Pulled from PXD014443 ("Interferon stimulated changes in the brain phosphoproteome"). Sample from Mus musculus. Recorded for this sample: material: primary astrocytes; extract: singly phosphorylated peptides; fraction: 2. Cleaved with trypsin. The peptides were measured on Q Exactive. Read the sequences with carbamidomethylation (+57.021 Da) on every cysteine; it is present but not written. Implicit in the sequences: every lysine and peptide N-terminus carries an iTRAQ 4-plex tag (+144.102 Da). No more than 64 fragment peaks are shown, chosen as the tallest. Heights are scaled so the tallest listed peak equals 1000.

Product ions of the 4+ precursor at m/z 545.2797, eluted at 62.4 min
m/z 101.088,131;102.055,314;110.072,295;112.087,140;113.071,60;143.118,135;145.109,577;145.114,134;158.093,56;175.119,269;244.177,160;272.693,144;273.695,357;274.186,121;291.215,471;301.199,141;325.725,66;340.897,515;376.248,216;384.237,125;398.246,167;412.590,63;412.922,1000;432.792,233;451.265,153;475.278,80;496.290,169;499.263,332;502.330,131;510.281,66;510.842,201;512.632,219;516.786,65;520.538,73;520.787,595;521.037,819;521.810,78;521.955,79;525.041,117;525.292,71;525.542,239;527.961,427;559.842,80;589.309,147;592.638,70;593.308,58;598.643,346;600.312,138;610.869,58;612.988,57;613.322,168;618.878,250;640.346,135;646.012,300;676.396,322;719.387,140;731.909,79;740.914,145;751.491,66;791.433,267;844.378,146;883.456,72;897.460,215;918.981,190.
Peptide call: VAS[Phospho]DTEDTDRITSKK (95%)
Chemical formula: C79[13C]9H153N23[15N]3O35P
Calculated monoisotopic mass: 2177.0942 Da
Precursor error: -2.1 ppm
Explained intensity: 66%
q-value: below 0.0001
Protein's organism: Mus musculus
Ions assigned: 102.055: imm. E; 112.087: imm. R-NH3; 145.109: tag ion; 244.177: b1; 273.695: y2-NH3++; 274.186: y1-NH3; 291.215: y1; 325.725: y3++; 340.897: y6+++; 376.248: y4++; 384.237: b3-H3PO4; 412.922: y8+++; 432.792: y5++; 451.265: y9+++; 499.263: b4-H3PO4; 502.330: y6-NH3++; 510.842: y6++; 520.787: p-H3PO4++++; 521.037: p-H3PO4++++ 13C; 527.961: y11+++; 559.842: y7-NH3++; 600.312: b5-H3PO4; 618.878: y8++; 676.396: y9++; 731.909: y10-H2O++; 740.914: y10++; 751.491: y4; 791.433: y11++; 844.378: b7-H3PO4; 883.456: y13-H3PO4++; 918.981: y14-H3PO4++